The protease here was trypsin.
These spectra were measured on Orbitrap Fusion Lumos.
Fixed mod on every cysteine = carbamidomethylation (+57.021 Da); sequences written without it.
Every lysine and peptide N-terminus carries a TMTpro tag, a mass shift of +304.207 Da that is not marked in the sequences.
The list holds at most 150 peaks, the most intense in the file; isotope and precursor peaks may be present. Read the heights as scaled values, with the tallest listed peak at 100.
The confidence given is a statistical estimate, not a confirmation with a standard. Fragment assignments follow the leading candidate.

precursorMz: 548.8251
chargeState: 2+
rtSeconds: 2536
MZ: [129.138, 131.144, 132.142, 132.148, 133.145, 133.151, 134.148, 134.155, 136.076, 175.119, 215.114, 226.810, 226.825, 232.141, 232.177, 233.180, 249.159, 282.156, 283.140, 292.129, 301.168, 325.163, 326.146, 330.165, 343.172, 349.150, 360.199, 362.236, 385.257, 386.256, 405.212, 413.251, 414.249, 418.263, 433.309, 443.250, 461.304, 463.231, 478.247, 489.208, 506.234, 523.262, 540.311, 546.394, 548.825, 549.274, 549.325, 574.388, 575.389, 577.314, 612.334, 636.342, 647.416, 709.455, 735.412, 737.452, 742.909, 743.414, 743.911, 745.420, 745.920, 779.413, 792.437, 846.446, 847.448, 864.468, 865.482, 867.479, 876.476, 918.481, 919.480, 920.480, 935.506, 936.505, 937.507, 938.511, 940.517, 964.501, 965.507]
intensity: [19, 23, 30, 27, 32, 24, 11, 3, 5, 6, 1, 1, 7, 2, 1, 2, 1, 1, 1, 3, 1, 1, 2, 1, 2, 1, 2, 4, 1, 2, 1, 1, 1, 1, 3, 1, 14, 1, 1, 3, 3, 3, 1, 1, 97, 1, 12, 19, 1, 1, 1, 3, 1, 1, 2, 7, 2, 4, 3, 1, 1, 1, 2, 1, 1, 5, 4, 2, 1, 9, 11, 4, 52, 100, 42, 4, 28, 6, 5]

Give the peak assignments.
548.825: precursor^2+ | 133.145: reporter ion | 132.142: reporter ion | 132.148: reporter ion | 133.151: reporter ion | 131.144: reporter ion | 129.138: reporter ion | 574.388: b3 | 461.304: b2 | 549.325: precursor^2+ 13C | 134.148: reporter ion | 737.452: b4 | 175.119: y1 | 136.076: Y immonium | 362.236: b1 | 134.155: reporter ion | 523.262: y4 | 636.342: y5 | 506.234: y4-NH3 | 433.309: a2 | 232.141: y2 | 343.172: y3-NH3 | 360.199: y3 | 735.412: y6 | 546.394: a3 | 405.212: internal IYQ | 215.114: y2-NH3 | 575.389: b3 13C | 709.455: a4 | 540.311: precursor-NH3^2+ | 349.150: internal YQG

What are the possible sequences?
GVIYQGR
Assignment confidence: near certain
Alternatives: none

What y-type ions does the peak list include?
y1, y2, y3, y4, y5 and y6.

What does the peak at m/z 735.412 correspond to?
Identity of m/z 735.412: y6 - the last 6 residues (VIYQGR), charge 1+.